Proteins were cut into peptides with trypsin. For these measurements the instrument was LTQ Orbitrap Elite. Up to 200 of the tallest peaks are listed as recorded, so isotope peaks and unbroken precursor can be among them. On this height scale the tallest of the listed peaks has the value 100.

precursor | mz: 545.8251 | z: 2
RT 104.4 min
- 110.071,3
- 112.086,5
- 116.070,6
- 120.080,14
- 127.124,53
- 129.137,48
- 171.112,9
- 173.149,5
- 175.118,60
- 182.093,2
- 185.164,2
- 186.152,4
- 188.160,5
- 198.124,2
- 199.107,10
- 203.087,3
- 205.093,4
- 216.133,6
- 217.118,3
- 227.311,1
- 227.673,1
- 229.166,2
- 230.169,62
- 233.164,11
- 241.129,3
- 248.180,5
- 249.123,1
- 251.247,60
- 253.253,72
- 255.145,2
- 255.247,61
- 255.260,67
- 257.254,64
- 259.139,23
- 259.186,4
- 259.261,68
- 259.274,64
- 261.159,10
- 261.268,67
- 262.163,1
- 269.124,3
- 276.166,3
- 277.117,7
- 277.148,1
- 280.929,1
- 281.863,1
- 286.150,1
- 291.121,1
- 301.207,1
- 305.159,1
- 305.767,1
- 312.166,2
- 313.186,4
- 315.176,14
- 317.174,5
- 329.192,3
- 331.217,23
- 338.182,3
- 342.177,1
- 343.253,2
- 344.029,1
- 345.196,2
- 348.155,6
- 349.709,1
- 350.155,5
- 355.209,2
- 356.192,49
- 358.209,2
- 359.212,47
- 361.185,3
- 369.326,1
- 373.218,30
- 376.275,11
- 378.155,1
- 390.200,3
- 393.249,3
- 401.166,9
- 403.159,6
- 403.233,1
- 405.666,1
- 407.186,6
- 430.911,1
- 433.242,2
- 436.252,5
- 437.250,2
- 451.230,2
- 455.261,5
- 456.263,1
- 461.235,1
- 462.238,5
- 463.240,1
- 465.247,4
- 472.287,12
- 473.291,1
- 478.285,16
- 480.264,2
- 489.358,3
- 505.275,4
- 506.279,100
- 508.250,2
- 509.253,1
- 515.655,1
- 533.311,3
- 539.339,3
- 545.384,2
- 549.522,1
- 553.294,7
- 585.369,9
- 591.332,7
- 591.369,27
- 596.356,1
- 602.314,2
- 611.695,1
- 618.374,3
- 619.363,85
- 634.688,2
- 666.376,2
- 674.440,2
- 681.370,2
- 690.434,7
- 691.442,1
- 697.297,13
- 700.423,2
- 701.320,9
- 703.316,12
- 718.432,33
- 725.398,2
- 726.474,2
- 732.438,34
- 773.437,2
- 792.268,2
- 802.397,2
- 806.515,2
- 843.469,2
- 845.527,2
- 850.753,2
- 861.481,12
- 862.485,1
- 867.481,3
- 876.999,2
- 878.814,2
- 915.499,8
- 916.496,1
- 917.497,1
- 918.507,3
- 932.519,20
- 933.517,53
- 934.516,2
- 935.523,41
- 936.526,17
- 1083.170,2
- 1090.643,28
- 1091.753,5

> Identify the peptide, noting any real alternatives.
(+229.16)-EFIVPTR
Estimated probability: 99%

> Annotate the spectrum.
imm(R-NH3) at 112.086; imm(F) at 120.080; tag reporter at 127.124; tag reporter at 129.137; y1 at 175.118; cleaved tag at 230.169; y2-NH3 at 259.139; y2 at 276.166; a1 at 331.217; y3-H2O at 355.209; y3-NH3 at 356.192; y6-NH3++ at 358.209; b1 at 359.212; y3 at 373.218; y4-NH3 at 455.261; y4-NH3 13C at 456.263; y4 at 472.287; y4 13C at 473.291; a2 at 478.285; b2 at 506.279; y5 at 585.369; a3 at 591.369; b3 at 619.363; a4 at 690.434; a4 13C at 691.442; b4-H2O at 700.423; b4 at 718.432; y6 at 732.438; p at 1090.643

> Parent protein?
NADH-ubiquinone oxidoreductase chain 1 (C3VQ11), residues 116 to 122 (not unique: other genes encoding it, 2).

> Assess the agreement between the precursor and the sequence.
theoretical_mz=545.8265; error=-2.6 ppm.

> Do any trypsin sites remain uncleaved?
No missed cleavages.

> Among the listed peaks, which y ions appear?
y1, y2, y3, y4, y5 and y6.